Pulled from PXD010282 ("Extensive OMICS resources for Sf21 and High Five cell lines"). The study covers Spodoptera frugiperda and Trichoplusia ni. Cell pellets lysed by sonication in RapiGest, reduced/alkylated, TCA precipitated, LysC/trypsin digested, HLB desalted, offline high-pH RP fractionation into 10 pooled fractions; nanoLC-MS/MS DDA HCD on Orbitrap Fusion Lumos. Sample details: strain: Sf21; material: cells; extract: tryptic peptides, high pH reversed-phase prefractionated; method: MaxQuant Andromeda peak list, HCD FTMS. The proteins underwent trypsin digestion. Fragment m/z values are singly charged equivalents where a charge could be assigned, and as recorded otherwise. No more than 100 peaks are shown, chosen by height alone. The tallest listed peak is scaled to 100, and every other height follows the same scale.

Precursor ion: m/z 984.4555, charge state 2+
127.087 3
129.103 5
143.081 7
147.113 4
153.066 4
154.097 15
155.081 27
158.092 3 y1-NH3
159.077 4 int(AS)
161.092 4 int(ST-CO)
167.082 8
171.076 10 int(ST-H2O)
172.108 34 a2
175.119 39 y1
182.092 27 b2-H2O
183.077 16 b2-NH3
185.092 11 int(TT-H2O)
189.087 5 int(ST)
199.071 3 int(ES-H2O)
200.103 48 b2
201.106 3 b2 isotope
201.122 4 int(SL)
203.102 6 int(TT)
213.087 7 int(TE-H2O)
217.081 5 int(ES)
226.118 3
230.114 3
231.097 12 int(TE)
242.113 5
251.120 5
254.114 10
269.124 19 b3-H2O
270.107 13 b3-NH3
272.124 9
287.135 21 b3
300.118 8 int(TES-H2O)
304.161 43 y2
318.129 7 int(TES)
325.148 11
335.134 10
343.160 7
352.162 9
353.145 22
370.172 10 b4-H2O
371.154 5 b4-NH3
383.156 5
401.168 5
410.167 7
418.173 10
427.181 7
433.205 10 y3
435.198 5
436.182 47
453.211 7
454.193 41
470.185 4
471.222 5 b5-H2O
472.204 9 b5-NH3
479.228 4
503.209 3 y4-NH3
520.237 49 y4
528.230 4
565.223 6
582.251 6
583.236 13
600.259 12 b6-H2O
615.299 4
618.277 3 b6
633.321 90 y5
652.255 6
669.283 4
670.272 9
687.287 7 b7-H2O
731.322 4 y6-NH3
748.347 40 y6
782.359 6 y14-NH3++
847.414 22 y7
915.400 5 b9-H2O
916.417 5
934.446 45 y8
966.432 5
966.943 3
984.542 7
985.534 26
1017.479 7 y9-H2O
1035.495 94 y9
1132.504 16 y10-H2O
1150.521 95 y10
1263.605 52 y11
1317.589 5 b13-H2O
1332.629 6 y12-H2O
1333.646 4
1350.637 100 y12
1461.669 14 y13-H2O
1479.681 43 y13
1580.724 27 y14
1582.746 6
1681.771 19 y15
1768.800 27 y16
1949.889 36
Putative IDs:
1) QASTTESLDTSVDISEER: 0.99
Modifications: none
Elemental formula: C78H130N22O37
Intensity explained: 72%
Cleavages seen: 16 of 17
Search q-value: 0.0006
Taxon: Spodoptera frugiperda
Measured neutral mass: 1966.896 Da